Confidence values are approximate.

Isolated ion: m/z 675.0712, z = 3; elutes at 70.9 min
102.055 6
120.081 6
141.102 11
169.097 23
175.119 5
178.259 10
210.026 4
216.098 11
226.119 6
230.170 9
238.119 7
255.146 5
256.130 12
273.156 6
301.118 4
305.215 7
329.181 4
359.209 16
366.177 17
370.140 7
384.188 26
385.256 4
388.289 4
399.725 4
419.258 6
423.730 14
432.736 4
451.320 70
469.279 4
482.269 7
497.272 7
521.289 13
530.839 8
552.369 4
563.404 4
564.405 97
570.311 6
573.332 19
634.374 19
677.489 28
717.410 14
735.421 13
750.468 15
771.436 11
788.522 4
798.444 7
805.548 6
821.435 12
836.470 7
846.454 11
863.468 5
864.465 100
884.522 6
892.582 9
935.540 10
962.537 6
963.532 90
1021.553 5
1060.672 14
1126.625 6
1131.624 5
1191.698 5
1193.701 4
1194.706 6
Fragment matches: 451.320 (y1), 564.405 (y2), 677.489 (y3), 805.548 (y4), 892.582 (y5), 1060.672 (y7), 530.839 (y7^2), 521.289 (b2), 634.374 (b3), 735.421 (b4), 864.465 (b5), 963.532 (b6), 1131.624 (b8), 788.522 (y4-17), 717.410 (b4-18), 846.454 (b5-18), 836.470 (a5), 935.540 (a6), 141.102 (int PA-28), 169.097 (int PA), 216.098 (int SQ), 238.119 (int PAS-18), 256.130 (int PAS), 329.181 (int SQI), 384.188 (int PASQ), 497.272 (int PASQI), 102.055 (imm E), 305.215 (intact tag)
Matches: {"(+304.21)-SELTEVPASQILK(+304.21)": "very strong"}
Formula: C78[13C]14H157N17[15N]4O28; Error: +2.9 ppm; Cleavages seen: 10 of 12; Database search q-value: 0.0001; Measured neutral mass: 2022.192 Da

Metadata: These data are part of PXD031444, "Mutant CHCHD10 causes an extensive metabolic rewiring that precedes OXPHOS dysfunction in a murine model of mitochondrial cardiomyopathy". The origin of the sample is Mus musculus. Recorded for this sample: material: heart. Proteins were digested with trypsin. Mass spectrometer Orbitrap Fusion Lumos, fragmentation HCD.